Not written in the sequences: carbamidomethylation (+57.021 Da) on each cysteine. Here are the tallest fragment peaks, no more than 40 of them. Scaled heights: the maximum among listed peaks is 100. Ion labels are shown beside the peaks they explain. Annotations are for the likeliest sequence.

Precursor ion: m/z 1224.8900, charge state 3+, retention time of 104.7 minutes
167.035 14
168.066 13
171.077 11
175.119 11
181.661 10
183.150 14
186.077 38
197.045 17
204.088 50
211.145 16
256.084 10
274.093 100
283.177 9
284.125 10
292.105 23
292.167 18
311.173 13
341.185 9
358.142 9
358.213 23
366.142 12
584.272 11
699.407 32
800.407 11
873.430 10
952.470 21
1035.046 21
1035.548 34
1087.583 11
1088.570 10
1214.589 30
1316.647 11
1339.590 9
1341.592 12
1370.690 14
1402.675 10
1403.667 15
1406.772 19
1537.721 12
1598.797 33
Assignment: not identified
Precursor neutral mass: 3671.648 Da

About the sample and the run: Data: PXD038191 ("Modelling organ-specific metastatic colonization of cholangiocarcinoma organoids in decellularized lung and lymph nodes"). Species: Homo sapiens. Conditions of this sample: material: decellularized lung tissue. Proteolytic enzyme: trypsin. Which instrument and fragmentation? Orbitrap Fusion Lumos and HCD.